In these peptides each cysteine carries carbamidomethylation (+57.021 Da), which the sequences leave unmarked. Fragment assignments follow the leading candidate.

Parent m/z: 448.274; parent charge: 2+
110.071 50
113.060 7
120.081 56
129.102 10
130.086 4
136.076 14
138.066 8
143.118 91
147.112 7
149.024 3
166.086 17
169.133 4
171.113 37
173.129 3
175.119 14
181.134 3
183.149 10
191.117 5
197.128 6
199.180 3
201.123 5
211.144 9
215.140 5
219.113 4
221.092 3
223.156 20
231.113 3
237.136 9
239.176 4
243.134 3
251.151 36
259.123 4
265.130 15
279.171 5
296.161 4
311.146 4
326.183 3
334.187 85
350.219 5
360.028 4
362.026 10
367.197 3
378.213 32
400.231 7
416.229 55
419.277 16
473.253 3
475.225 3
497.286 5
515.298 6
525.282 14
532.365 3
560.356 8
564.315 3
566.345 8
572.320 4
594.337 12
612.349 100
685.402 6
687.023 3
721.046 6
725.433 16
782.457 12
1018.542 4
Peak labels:
y1+: 166.09
y2+: 279.17
y3+: 416.23
y4+: 515.30
y5+: 612.35
y6+: 725.43
b2+: 171.11
y4-H2O+: 497.29
a2+: 143.12
int. PV-CO: 169.13
int. IP-CO: 183.15
int. PV: 197.13
int. IP: 211.14
int. HI-CO: 223.16
int. VH: 237.14
int. HI: 251.15
int. PVH: 334.19
int. VHI: 350.22
H immonium: 110.07
F immonium: 120.08
Candidate sequences: {"GIIPVHIF": "almost certain"}
Modifications: none
Elemental formula: C45H70N10O9
Theoretical neutral mass: 894.5327 Da
Bonds covered: 6 of 7
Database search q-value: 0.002
Cleavage: one end was not made by the enzyme
Residues the ladder does not order: G1-I2

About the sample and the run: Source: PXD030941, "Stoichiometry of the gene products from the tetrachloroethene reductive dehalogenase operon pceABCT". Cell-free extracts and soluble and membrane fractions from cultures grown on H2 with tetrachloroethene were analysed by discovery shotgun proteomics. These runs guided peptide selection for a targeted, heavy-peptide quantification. Cleaved with trypsin. Note that the instrument was Orbitrap Exploris 480.